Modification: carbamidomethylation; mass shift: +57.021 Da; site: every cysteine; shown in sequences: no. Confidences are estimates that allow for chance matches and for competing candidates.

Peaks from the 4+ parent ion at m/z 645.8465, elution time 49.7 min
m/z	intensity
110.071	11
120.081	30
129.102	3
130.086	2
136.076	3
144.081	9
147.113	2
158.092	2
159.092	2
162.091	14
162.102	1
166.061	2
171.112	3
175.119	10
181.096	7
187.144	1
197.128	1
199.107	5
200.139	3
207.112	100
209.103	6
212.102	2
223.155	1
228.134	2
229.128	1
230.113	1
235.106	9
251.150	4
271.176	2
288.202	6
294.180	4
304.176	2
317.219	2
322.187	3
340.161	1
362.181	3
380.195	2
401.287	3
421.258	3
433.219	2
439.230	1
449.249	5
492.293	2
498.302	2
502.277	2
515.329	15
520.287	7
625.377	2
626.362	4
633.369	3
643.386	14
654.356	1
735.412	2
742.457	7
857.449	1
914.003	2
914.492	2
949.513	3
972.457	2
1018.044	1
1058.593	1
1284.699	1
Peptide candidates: {"SFPTIHAIWSRPESTQVQNILR": "high"}
Molecular formula: C116H182N34O33
Mass error: -1.5 ppm
Explained intensity: 80%
From protein: Geranylgeranyl pyrophosphate synthase (GGPS1, O95749)
Position in protein: 214-235
Taxon: Homo sapiens
Measured neutral mass: 2579.357 Da
Order taken from the database: S1-F2, P3-I5, W9-R11, P12-E13, S14-Q16
Fragment assignments: a(2) at 207.112, Imm-F at 120.081, y(4) at 515.329, y(5) at 643.386, Imm-H at 110.071, y(1) at 175.119, b(2) at 235.106, internal PT-H2O at 181.096, internal PTIHA at 520.287, y(6) at 742.457, internal HA at 209.103, y(2) at 288.202, internal PT at 199.107, internal PTIH at 449.249, y(5)-NH3 at 626.362, internal IH at 251.150, y(3) at 401.287, internal IHA at 322.187, internal PT-CO at 171.112, y(16)^2+ at 949.513, internal PTIHAI at 633.369, internal QV-CO at 200.139, internal TQ-H2O at 212.102, y(4)-NH3 at 498.302, y(15)^2+ at 914.003, y(2)-NH3 at 271.176, internal QV at 228.134, Imm-W at 159.092, y(1)-NH3 at 158.092, y(14)^2+ at 857.449, y(17)^2+ at 1018.044, internal TQ at 230.113, y(11) at 1284.699, internal IH-CO at 223.155, y(9) at 1058.593

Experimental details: The biological material was derived from Homo sapiens. Fragmentation by HCD.